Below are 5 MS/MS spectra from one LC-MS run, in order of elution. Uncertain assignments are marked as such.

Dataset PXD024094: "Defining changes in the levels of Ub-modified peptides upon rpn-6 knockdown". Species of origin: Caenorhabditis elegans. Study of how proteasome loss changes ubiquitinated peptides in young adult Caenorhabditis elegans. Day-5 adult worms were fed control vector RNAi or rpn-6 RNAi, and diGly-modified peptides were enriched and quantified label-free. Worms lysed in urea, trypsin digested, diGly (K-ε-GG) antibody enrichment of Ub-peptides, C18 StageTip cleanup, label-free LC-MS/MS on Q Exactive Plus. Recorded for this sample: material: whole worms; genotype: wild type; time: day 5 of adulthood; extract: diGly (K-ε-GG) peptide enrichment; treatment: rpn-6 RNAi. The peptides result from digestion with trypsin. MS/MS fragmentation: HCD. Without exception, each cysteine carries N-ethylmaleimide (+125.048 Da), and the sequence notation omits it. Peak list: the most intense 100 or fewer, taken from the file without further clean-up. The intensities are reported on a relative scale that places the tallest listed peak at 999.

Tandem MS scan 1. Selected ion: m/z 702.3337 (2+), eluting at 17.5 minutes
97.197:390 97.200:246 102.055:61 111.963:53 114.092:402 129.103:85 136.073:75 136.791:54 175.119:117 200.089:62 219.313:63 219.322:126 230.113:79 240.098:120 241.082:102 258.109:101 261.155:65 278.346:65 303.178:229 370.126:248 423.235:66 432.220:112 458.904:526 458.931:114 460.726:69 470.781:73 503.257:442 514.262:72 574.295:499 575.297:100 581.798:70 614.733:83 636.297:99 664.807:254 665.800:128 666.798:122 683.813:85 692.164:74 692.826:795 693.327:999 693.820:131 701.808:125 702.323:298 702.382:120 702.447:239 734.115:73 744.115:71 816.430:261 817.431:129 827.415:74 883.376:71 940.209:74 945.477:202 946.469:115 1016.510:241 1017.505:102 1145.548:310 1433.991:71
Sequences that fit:
1. QEEAEK[+114.0429]AAEQR at M+1 (0.99)
Fragment ions:
mz,ion
693.327,parent-18^2 M+1
692.826,parent-18^2
574.295,y5
503.257,y4
1145.548,y9
816.430,y6
370.126,b3-17
1016.510,y8
303.178,y2
945.477,y7
817.431,y6 M+1
240.098,b2-18
175.119,y1
432.220,y3
241.082,b2-17
1017.505,y8 M+1
258.109,b2
575.297,y5 M+1
230.113,a2
514.262,int AEK[+114.0429]A
883.376,b7-17
102.055,immonium E

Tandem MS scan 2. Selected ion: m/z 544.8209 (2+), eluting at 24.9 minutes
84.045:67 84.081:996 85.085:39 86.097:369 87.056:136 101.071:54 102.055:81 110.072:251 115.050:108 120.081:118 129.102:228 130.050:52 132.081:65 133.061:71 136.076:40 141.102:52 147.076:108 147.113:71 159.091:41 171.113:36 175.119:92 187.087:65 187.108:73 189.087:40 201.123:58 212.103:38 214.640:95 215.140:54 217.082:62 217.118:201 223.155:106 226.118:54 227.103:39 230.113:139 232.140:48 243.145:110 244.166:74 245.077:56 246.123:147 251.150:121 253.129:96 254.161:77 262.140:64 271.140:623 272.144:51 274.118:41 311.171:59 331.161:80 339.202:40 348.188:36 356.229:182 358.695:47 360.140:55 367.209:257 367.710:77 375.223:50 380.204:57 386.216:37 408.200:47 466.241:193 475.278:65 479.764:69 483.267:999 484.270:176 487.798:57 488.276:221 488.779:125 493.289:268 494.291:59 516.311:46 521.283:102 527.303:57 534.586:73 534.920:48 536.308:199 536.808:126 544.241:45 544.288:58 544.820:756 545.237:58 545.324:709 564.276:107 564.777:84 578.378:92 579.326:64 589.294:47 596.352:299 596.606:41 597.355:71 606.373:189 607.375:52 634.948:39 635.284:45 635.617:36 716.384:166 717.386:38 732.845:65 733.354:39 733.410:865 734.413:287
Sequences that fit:
1. LK[+114.0429]HIPRPN (0.99)
Fragment ions:
mz,ion
483.267,y4
733.410,y6
544.820,parent^2
545.324,parent^2 M+1
86.097,immonium L/I
596.352,y5
734.413,y6 M+1
493.289,b3
367.209,y6^2
110.072,immonium H
488.276,y7^2
536.308,parent-17^2
466.241,y4-17
606.373,b4
356.229,b2
484.270,y4 M+1
716.384,y6-17
230.113,y2
87.056,immonium N
536.808,parent-17^2 M+1
488.779,y7^2 M+1
251.150,int HI
115.050,y1-18
223.155,int HI-28
578.378,a4
367.710,y6^2 M+1
254.161,int PR
133.061,y1
597.355,y5 M+1
479.764,y7-17^2
475.278,b3-18
579.326,y5-17
494.291,b3 M+1
380.204,int K[+114.0429]H
607.375,b4 M+1
358.695,y6-17^2
339.202,b2-17
212.103,y2-18
717.386,y6-17 M+1
386.216,y3

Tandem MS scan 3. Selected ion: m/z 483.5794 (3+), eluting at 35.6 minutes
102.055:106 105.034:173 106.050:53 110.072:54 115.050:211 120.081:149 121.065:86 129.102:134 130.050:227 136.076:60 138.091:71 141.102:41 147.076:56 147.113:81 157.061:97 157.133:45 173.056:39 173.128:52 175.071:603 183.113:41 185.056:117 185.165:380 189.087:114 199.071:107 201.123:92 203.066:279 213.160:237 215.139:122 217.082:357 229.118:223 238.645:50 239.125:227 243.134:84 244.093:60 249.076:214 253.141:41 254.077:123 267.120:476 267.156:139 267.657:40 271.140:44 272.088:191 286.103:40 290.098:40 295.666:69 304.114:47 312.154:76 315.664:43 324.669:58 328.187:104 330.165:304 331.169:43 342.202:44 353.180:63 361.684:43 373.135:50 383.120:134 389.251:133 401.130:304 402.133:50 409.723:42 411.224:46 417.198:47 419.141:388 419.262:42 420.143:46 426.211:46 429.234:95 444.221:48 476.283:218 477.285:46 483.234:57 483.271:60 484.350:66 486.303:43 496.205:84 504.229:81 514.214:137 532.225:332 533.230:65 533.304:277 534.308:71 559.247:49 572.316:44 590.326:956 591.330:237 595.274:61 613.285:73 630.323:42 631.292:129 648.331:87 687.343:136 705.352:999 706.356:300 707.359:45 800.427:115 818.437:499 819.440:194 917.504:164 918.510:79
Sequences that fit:
1. TVEFK[+114.0429]VVETDPA (0.45)
Fragment ions:
mz,ion
818.437,b6
532.225,y5
330.165,b3
819.440,b6 M+1
917.504,b7
120.081,immonium F
514.214,y5-18
631.292,y6
800.427,b6-18
102.055,immonium E
201.123,b2
918.510,b7 M+1
312.154,b3-18
613.285,y6-18
533.230,y5 M+1
173.128,a2
331.169,b3 M+1
409.723,b6^2
183.113,b2-18

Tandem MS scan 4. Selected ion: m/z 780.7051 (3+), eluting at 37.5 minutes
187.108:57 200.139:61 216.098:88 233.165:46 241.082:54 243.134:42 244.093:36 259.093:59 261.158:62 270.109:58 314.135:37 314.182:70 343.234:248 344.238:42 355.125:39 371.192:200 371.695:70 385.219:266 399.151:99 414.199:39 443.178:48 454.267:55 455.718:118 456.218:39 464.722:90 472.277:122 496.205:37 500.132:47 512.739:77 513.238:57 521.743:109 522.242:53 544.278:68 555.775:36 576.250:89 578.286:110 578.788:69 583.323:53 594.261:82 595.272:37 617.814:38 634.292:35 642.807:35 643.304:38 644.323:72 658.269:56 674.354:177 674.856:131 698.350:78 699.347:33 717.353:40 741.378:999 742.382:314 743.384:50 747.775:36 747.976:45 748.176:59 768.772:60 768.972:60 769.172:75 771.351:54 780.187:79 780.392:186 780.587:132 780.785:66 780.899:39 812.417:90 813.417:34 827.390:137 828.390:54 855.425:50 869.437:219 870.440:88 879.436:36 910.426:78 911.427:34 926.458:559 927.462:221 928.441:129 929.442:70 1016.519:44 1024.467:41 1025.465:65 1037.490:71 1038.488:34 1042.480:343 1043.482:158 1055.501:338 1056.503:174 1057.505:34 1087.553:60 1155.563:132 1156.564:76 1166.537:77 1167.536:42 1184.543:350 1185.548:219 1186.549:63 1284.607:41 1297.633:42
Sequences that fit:
1. K[+114.0429]AAPTDETNIEEGGAPGDEPVK at M+1 (0.99)
Fragment ions:
mz,ion
741.378,y7
926.458,y10
1184.543,y12
1042.480,b9
1055.501,y11
742.382,y7 M+1
385.219,b3
343.234,y3
927.462,y10 M+1
869.437,y9
1185.548,y12 M+1
371.192,y7^2
1056.503,y11 M+1
1043.482,b9 M+1
827.390,b7
1155.563,b10
928.441,b8
472.277,y4
455.718,b8-18^2
578.286,b10^2
521.743,b9^2
399.151,int PGDE
464.722,b8^2
812.417,y8
216.098,int TN
870.440,y9 M+1
698.350,b6
910.426,b8-18
512.739,b9-18^2
1166.537,y12-18
1156.564,b10 M+1
644.323,y6
1037.490,y11-18
314.182,b2
929.442,b8 M+1
371.695,y7^2 M+1
578.788,b10^2 M+1
1025.465,b9-18 M+1
1186.549,y12 M+2
259.093,int EE
270.109,int PGD
513.238,b9-18^2 M+1
658.269,int PTDETN
454.267,y4-18
828.390,b7 M+1
241.082,int EE-18
583.323,b5
522.242,b9^2 M+1
743.384,y7 M+2
443.178,int PTDE
1167.536,y12-18 M+1
1297.633,y13
344.238,y3 M+1
243.134,int IE
1284.607,b11
1024.467,b9-18
456.218,b8-18^2 M+1
414.199,b7^2
643.304,b11^2 M+1
496.205,int PGDEP
595.272,int PGDEPV
314.135,int PTD
244.093,int EGG
634.292,b11-17^2
642.807,b11^2
911.427,b8-18 M+1
813.417,y8 M+1
1038.488,y11-18 M+1
1057.505,y11 M+2
699.347,b6 M+1

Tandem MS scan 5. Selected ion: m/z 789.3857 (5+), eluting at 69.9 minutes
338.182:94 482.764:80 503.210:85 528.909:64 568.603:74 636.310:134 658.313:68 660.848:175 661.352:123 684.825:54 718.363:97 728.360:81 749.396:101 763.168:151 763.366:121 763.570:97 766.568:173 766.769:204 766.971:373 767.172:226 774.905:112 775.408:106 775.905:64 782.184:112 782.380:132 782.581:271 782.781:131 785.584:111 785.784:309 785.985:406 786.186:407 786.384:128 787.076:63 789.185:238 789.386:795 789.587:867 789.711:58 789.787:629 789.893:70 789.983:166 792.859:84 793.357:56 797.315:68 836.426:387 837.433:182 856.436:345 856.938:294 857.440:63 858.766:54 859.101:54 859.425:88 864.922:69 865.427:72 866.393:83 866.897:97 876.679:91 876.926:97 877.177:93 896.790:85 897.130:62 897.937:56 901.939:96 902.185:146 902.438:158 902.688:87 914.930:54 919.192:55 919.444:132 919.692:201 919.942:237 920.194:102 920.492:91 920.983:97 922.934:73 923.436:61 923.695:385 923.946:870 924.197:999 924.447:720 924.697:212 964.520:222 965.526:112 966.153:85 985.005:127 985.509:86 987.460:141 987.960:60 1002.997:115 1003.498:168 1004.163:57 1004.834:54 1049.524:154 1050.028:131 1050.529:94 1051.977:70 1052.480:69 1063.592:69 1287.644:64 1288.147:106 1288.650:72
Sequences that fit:
1. LHSTAGNHNDAHLTDFIEEKYLDEQVKSINEFAR at M+1 (0.99)
Fragment ions:
mz,ion
789.587,parent^5 M+2
789.386,parent^5 M+1
789.787,parent^5 M+3
786.186,parent-17^5 M+2
785.985,parent-17^5 M+1
836.426,y7
766.971,y33^5 M+2
856.436,y14^2
785.784,parent-17^5
856.938,y14^2 M+1
789.185,parent^5
767.172,y33^5 M+3
964.520,y8
766.769,y33^5 M+1
837.433,y7 M+1
660.848,y11^2
766.568,y33^5
1049.524,y17^2
987.460,b18^2
636.310,y5
1050.028,y17^2 M+1
786.384,parent-17^5 M+3
985.005,y16^2
661.352,y11^2 M+1
774.905,y13^2
965.526,y8 M+1
785.584,parent-18^5
775.408,y13^2 M+1
1288.147,y21^2 M+1
749.396,y6
718.363,y12^2
866.897,b16^2 M+1
338.182,b3
1050.529,y17^2 M+2
985.509,y16^2 M+1
792.859,b15^2
866.393,b16^2
482.764,y8^2
922.934,b17^2
1288.650,y21^2 M+2
1051.977,b19^2
1052.480,b19^2 M+1
1063.592,y9
775.905,y13^2 M+2
528.909,b15^3
1287.644,y21^2
857.440,y14^2 M+2
923.436,b17^2 M+1
987.960,b18^2 M+1
1004.163,y25^3
793.357,b15^2 M+1
859.101,y21^3 M+1
858.766,y21^3
684.825,b13^2